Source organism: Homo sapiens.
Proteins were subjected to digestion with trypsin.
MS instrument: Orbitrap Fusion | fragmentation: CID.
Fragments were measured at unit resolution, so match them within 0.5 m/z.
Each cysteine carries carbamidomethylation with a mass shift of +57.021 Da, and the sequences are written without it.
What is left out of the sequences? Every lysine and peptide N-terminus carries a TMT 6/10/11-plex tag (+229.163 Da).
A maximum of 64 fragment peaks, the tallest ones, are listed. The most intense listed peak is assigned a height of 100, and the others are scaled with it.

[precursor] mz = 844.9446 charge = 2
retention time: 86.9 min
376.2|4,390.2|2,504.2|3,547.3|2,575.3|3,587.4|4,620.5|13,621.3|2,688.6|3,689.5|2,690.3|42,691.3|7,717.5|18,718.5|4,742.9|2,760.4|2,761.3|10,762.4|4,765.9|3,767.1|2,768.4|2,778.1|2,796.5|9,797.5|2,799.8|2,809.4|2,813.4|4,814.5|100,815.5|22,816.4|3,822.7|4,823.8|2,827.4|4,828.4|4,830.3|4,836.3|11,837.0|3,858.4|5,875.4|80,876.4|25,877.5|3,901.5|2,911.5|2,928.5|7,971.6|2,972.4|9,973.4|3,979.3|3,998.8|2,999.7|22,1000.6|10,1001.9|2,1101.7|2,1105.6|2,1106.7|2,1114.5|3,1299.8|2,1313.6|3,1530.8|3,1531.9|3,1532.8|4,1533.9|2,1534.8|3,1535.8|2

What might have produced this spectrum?
CNADANPPPFK
Confidence in the match: 99%

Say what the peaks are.
ion	m/z
y1	376.2
y3	620.5
y4	717.5
y5	814.5
y6	928.5
y7	999.7
y8	1114.5
y10	1299.8
b1	390.2
b2	504.2
b3	575.3
b4	690.3
b5	761.3
b6	875.4
b7	972.4
b10	1313.6
y5-H2O	796.5
y6-NH3	911.5
b6-NH3	858.4
a3	547.3
y3 M+1	621.3
b4 M+1	691.3
y4 M+1	718.5
b5 M+1	762.4
y5 M+1	815.5
b6 M+1	876.4
b7 M+1	973.4
y7 M+1	1000.6

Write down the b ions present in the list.
b1, b2, b3, b4, b5, b6, b7 and b10.